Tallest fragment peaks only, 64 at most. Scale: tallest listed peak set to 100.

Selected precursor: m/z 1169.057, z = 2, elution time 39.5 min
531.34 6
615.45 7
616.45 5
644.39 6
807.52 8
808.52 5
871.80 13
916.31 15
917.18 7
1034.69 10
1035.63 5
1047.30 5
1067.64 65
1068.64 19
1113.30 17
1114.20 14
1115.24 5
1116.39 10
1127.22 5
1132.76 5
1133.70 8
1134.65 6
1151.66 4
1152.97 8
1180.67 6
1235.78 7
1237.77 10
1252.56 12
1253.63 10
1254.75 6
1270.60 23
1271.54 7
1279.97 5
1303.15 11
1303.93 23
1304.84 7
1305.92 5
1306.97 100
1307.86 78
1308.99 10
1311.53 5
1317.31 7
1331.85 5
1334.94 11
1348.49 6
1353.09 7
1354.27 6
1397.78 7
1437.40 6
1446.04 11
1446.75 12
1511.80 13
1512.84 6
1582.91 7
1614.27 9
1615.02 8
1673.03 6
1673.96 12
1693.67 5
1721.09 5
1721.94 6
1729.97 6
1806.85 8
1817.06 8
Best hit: DEYISFANC(+57.02)GLPYYIGDVIK
Confidence: very high
Modified residues: carbamidomethylation on C9
Calculated monoisotopic mass: 2336.1035 Da
Share of listed intensity explained: 30%
Bonds covered: 12 of 19
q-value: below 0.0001
Measured neutral mass: 2336.099 Da
Stretches of unproven order: D1-E2, Y3-I4, P12-Y13, G16-K20
Labelled peaks: {"y(5)+": 531.34, "y(6)+": 644.39, "y(7)+": 807.52, "y(18)++": 1047.30, "y(9)+": 1067.64, "y(9)+ 13C": 1068.64, "y(10)+": 1180.67, "y(11)+": 1237.77, "b(11)-H2O+": 1252.56, "b(11)-H2O+ 13C": 1253.63, "b(11)+": 1270.60, "b(11)+ 13C": 1271.54, "y(12)+": 1397.78, "y(13)+": 1511.80, "y(14)+": 1582.91, "b(14)+": 1693.67, "y(15)+": 1729.97, "b(15)+": 1806.85, "y(16)+": 1817.06}

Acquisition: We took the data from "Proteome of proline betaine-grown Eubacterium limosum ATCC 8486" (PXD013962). Sample species: Eubacterium limosum. Sample conditions: strain: ATCC 8486; material: cells; medium: defined medium with 50 mM proline betaine; treatment: growth substrate proline betaine. The proteins had been digested by trypsin. Instrument used: Orbitrap Fusion. Fragment m/z values are accurate only to about 0.5.